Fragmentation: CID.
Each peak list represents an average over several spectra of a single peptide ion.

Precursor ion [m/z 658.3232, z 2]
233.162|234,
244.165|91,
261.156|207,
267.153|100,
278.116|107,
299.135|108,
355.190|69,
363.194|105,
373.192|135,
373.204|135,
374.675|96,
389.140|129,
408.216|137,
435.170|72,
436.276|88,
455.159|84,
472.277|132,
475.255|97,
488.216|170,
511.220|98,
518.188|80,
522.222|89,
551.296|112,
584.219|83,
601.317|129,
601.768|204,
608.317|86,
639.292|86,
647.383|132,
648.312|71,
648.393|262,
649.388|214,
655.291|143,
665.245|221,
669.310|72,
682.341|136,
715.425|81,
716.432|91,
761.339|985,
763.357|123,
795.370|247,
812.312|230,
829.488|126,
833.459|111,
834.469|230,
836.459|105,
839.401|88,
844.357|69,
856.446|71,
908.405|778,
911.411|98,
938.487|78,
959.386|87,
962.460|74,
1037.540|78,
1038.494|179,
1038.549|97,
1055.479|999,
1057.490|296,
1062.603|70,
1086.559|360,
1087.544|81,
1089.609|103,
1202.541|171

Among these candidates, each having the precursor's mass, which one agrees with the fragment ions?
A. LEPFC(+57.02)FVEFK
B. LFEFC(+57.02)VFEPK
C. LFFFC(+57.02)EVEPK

Answer: C
b and y ions matched to peaks: 2 for A, 6 for B and 12 for C.

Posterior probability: 99%
Labelled peaks: 244.17 = y2 +PK | 373.20 = y3 +E | 472.28 = y4 +V | 601.32 = y5 +E | 761.34 = y6 +C(+57.02) | 908.41 = y7 +F | 1055.48 = y8 +F | 1202.54 = y9 +F | 601.77 = y9^2 | 261.16 = b2 +LF | 408.22 = b3 +F | 844.36 = b6 +FC(+57.02)E | 355.19 = y3-18 | 233.16 = a2 | 389.14 = C(+57.02)EV internal | 518.19 = C(+57.02)EVE internal